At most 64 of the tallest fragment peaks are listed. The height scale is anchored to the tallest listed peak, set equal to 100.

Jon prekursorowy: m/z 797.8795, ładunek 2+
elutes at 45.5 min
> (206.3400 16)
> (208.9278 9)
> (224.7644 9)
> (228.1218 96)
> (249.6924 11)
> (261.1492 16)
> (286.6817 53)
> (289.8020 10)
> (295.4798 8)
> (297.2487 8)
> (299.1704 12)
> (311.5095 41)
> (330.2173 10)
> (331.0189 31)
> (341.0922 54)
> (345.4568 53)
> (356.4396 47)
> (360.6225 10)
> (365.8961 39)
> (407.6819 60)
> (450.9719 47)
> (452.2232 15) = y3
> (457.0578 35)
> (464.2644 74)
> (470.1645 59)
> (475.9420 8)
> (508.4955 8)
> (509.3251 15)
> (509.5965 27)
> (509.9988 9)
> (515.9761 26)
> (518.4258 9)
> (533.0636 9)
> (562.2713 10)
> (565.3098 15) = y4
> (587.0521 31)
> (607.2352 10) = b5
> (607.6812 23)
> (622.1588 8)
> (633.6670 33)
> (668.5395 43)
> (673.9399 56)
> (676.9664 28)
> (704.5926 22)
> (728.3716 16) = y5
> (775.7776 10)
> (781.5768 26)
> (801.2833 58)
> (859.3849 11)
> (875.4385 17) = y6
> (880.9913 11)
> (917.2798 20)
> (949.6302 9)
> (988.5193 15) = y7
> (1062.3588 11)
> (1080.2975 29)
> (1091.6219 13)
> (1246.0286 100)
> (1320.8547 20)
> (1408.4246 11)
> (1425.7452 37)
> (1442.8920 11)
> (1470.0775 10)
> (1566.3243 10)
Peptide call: YDNDVLFYIYNR - very likely, 90%
Elemental formula: C75H103N17O22
Monoisotopic mass: 1593.7464 Da
Precursor mass error: -1.2 ppm
Matched intensity: 5%
Bonds covered: 5 of 11
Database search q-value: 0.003
Measured neutral mass: 1593.744 Da
Order taken from the database: Y1-V5, Y10-R12

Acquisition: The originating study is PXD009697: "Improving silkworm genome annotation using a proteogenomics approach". Sample organism: Bombyx mori. Cleaved with trypsin. Instrument for these spectra: LTQ Orbitrap.